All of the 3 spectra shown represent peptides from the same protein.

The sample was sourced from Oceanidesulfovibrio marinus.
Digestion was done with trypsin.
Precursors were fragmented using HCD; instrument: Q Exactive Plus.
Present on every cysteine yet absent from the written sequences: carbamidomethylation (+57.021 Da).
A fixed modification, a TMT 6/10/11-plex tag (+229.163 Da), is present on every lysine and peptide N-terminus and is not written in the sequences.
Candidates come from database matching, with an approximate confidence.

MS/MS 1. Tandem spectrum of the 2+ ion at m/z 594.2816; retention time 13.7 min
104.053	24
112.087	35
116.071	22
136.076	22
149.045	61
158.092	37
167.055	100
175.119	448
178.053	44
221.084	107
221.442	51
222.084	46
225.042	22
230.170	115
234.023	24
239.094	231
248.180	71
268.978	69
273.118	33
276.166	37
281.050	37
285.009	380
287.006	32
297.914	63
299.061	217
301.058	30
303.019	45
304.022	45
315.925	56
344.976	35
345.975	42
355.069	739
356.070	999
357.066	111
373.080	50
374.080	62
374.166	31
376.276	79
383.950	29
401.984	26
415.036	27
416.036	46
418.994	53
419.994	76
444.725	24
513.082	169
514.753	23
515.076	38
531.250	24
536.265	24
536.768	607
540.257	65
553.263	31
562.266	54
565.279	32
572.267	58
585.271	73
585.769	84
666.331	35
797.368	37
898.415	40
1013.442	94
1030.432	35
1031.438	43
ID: DGYTMTDR 0.98
Interpreted peaks:
104.053  imm. M
112.087  imm. R-NH3
136.076  imm. Y
158.092  y1-NH3
175.119  y1
230.170  tag ion
273.118  y2-NH3
374.166  y3-NH3
565.279  b3
585.271  p-H2O(2+)
585.769  p-NH3(2+)
666.331  b4
797.368  b5
898.415  b6
1013.442  b7

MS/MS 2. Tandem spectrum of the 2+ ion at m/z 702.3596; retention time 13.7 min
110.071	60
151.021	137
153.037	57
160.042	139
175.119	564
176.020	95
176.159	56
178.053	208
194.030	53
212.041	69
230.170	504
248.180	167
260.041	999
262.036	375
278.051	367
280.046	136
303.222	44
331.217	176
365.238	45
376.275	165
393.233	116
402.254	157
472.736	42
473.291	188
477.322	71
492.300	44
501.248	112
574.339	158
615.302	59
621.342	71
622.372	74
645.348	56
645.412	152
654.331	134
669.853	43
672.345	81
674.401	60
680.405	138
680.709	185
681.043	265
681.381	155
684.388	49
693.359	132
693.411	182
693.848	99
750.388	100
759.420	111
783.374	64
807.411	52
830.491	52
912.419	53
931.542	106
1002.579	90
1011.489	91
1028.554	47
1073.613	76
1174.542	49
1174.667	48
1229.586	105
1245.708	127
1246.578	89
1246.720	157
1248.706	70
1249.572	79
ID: YVEEGHGIDR 0.99
Interpreted peaks:
110.071  imm. H
175.119  y1
230.170  tag ion
365.238  a1
393.233  b1
472.736  b6(2+)
492.300  b2
501.248  b7(2+)
615.302  b9(2+)
621.342  b3
654.331  y6
693.359  p-H2O(2+)
693.848  p-NH3(2+)
750.388  b4
783.374  y7
807.411  b5
912.419  y8
1011.489  y9
1229.586  b9
Looks chimeric with: TAATQGPATK (2+), giving y1 376.275, b2 402.254, b3 473.291, y2 477.322, b4 574.339, y4 645.412, b6 759.420, y6 830.491, y7 931.542, y8 1002.579, b9 1028.554, y9 1073.613

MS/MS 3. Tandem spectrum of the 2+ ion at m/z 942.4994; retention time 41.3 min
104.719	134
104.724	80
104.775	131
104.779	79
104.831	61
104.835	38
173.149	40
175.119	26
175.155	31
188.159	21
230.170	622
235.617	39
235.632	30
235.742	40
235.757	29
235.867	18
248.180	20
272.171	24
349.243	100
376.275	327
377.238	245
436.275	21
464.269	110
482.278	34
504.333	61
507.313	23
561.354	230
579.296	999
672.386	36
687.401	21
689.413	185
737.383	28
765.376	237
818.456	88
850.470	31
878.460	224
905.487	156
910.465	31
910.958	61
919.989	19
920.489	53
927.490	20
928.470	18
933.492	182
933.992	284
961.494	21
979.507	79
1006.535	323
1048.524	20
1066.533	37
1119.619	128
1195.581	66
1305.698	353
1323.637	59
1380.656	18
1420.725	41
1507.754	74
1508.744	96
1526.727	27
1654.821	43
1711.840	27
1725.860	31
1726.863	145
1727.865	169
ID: FSDWITSEQGQK 0.99
Interpreted peaks:
230.170  tag ion
349.243  a1
376.275  y1
377.238  b1
436.275  a2
464.269  b2
504.333  y2
561.354  y3
579.296  b3
672.386  y4-NH3
689.413  y4
737.383  a4
765.376  b4
818.456  y5
850.470  a5
878.460  b5
905.487  y6
933.492  p-H2O(2+)
933.992  p-NH3(2+)
961.494  b6-H2O
979.507  b6
1006.535  y7
1048.524  b7-H2O
1066.533  b7
1119.619  y8
1195.581  b8
1305.698  y9
1323.637  b9
1380.656  b10
1420.725  y10
1507.754  y11

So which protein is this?
Tungsten ABC transporter substrate-binding protein (DQK91_04890, A0A6P1ZKL6).

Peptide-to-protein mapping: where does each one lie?
YVEEGHGIDR (90-99), DGYTMTDR (187-194), FSDWITSEQGQK (245-256).

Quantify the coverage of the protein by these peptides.
Coverage by residue: 30 of 274 (11%).